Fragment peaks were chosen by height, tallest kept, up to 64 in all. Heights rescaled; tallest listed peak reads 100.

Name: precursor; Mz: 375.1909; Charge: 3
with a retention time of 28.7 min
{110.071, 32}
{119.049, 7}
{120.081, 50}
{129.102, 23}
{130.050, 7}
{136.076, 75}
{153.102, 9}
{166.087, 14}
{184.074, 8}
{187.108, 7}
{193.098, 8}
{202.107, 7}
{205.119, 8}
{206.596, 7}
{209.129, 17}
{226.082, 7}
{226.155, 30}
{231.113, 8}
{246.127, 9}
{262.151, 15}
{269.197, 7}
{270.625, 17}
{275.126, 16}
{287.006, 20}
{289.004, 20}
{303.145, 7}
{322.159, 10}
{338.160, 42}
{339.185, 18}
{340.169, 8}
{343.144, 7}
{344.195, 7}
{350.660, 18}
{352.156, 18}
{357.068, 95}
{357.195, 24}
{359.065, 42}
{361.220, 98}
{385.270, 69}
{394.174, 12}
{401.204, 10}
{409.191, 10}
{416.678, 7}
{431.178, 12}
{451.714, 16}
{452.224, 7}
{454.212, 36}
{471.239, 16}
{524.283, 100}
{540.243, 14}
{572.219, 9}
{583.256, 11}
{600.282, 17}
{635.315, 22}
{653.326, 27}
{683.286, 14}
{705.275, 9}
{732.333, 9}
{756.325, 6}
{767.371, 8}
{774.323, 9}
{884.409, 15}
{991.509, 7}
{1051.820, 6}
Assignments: 524.283 = y4, 361.220 = y3, 136.076 = imm. Y, 454.212 = b4-NH3, 226.155 = b2, 653.326 = y5, 357.195 = b3, 635.315 = y5-H2O, 339.185 = b3-H2O, 209.129 = b2-NH3, 600.282 = b5, 451.714 = b7-NH3(2+), 471.239 = b4, 583.256 = b5-NH3, 205.119 = y2, 340.169 = b3-NH3, 767.371 = y6, 344.195 = y3-NH3, 187.108 = y2-H2O, 343.144 = int. PMN
Interpretation: KPMNEYRSV (confident)
Modified residues: none; Chemical formula: C48H78N14O15S; Bonds covered: 6 of 8; Organism: Homo sapiens; Measured neutral mass: 1122.551 Da; Stretches of unproven order: K1-P2, S8-V9

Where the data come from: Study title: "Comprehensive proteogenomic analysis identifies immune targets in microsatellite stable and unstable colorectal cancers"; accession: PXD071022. The material is from Homo sapiens. Prep note: protease digestion skipped. Run on Orbitrap Ascend.